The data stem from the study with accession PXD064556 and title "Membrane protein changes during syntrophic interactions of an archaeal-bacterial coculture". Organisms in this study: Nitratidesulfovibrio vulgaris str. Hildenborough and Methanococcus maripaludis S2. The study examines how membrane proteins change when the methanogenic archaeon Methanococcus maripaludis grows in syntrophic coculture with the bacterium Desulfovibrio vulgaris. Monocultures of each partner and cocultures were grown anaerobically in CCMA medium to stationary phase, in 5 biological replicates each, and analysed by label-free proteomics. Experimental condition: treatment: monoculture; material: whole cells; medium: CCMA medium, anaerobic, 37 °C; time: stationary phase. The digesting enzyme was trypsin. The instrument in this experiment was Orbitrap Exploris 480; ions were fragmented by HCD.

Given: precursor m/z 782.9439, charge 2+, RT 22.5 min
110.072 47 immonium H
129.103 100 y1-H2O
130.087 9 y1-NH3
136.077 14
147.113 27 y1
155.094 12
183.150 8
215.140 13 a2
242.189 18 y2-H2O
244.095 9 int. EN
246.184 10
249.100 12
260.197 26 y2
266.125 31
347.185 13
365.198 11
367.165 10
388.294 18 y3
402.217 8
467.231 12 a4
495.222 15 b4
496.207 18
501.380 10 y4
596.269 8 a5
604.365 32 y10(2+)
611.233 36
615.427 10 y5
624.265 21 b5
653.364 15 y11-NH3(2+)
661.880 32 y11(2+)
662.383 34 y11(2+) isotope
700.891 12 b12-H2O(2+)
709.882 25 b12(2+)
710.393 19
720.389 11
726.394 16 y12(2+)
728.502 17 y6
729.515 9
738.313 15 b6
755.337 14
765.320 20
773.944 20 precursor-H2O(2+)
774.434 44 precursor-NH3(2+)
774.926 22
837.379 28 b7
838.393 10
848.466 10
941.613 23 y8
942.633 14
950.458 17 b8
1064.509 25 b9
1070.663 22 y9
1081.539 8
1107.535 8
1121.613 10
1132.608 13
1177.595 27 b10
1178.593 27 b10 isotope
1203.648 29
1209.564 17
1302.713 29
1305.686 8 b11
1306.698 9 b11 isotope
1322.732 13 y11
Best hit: IEDHENVLNLKIK, probability 99%
Modified residues: none; Calculated mass: 1563.8621 Da; Mass error: +7.1 ppm; Share of listed intensity explained: 65%; Bond coverage: 12 of 12; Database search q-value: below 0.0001; Source protein: DNA-directed RNA polymerase subunit Rpo1C (rpo1C, Q6LXI7); Measured neutral mass: 1563.873 Da; Order taken from the database: none